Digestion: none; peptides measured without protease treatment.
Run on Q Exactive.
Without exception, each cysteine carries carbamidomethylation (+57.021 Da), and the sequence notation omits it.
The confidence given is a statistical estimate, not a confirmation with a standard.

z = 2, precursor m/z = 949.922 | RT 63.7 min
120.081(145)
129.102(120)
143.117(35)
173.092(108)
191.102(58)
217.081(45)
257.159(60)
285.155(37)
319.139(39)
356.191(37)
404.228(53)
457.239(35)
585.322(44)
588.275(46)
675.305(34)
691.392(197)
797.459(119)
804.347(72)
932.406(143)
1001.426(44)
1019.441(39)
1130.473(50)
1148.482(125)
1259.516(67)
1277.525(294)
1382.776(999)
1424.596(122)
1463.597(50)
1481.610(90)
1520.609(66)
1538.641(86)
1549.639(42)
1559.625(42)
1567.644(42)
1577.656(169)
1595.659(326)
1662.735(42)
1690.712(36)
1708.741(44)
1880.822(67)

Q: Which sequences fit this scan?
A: KGWSESEQSEEFGGGIAT
Match probability: 0.99

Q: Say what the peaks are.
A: imm. F (120.081) | y2-H2O (173.092) | y2 (191.102) | internal-SE (217.081) | internal-GGGI (285.155) | internal-FGGG (319.139) | y6-H2O (457.239) | b5 (588.275) | b6 (675.305) | b7 (804.347) | b8 (932.406) | b9-H2O (1001.426) | b9 (1019.441) | b10-H2O (1130.473) | b10 (1148.482) | b11-H2O (1259.516) | b11 (1277.525) | b12 (1424.596) | b13-H2O (1463.597) | b13 (1481.610) | b14-H2O (1520.609) | b14 (1538.641) | b15-H2O (1577.656) | b15 (1595.659) | b16-H2O (1690.712) | b16 (1708.741)

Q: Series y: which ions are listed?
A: y2.

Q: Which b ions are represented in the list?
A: b5, b6, b7, b8, b9, b10, b11, b12, b13, b14, b15 and b16.

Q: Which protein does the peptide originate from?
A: LIM domain and actin-binding protein 1 (Lima1, Q9ERG0), residues 612 to 629.